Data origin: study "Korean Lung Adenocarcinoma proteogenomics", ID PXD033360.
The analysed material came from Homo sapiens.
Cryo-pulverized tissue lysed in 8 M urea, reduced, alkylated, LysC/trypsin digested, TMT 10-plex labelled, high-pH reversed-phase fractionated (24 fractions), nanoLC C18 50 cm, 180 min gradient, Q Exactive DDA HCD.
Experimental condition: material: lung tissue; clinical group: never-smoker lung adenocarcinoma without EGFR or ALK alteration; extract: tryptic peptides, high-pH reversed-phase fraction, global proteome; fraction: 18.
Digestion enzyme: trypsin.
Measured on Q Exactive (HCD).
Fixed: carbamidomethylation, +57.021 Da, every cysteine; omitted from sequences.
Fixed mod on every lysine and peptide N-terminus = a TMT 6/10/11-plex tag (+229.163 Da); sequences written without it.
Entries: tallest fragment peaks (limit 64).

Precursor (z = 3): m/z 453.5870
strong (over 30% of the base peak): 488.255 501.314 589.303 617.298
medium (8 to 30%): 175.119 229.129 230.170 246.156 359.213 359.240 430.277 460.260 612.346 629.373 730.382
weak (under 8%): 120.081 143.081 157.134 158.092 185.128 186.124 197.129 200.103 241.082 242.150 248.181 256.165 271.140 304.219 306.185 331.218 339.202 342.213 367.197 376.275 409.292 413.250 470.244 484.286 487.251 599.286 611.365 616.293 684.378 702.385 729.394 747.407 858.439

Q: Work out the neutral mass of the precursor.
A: 1357.739 Da, the result of (m/z minus 1.00728) times 3.

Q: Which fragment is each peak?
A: 143.081 [internal AA], 157.134 [internal AL-CO], 158.092 [y(1)-NH3], 175.119 [y(1)], 185.128 [internal AL], 200.103 [internal QA], 229.129 [y(2)-NH3], 230.170 [cleaved tag], 242.150 [internal LQ], 246.156 [y(2)], 256.165 [internal AAL], 271.140 [internal QAA], 331.218 [a(1)], 342.213 [y(3)-NH3], 359.213 [b(1)], 359.240 [y(3)], 413.250 [y(4)-NH3], 430.277 [y(4)], 460.260 [a(2)], 470.244 [b(2)-H2O], 484.286 [y(5)-NH3], 488.255 [b(2)], 501.314 [y(5)], 589.303 [a(3)], 599.286 [b(3)-H2O], 612.346 [y(6)-NH3], 617.298 [b(3)], 629.373 [y(6)], 702.385 [a(4)], 730.382 [b(4)], 858.439 [b(5)]

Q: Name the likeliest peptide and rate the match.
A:
1. EEELQAALAR, 99%

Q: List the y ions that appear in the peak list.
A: y1, y2, y3, y4, y5 and y6.

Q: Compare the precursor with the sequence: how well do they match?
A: The error is -0.9 ppm relative to the theoretical m/z of 453.5874.

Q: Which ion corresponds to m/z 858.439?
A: The m/z 858.439 peak is b(5), meaning the first 5 residues (EEELQ), charge 1+.

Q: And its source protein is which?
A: Myosin-11 (MYH11, P35749), residues 1089 to 1098; it is shared, with other genes numbering 2.